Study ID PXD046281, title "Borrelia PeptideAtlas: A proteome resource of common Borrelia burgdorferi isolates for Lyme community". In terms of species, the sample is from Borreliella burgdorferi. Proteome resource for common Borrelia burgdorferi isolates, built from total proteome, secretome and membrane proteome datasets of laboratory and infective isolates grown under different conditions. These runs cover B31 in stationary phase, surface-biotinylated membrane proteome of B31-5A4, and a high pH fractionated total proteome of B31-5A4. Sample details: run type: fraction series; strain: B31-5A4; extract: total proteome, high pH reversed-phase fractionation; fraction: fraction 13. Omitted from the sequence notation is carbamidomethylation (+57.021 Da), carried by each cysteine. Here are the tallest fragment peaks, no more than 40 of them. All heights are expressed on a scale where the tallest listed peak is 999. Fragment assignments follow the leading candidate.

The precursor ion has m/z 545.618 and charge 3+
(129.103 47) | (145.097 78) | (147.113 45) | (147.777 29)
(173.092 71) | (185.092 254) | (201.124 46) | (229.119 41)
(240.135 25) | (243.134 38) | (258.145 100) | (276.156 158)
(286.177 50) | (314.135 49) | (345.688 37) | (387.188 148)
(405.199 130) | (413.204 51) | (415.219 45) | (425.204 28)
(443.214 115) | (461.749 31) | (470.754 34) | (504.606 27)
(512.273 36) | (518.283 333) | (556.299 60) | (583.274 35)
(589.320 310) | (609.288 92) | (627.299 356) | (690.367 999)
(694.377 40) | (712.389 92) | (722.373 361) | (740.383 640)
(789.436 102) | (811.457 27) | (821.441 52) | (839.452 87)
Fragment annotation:
y6	690.367
y4	518.283
y5	589.320
y2	276.156
y3-H2O	387.188
y3	405.199
EVVD internal	443.214
y7	789.436
y2-H2O	258.145
TA-CO internal	145.097
TA internal	173.092
TAI internal	286.177
y1-H2O	129.103
VT internal	201.124
TAIE internal	415.219
y1	147.113
EV internal	229.119
IE internal	243.134
y6++	345.688
Likeliest peptide: (+42.01)-TM(+15.99)EVVDLVTAIEEK, highly likely, 90%
Modified residues: acetylation on the N-terminus and oxidation on M2
Elemental formula: C70H119N15O27S
Calculated monoisotopic mass: 1633.8121 Da
Explained intensity: 55%
Measured neutral mass: 1633.832 Da
Order taken from the database: T1-L7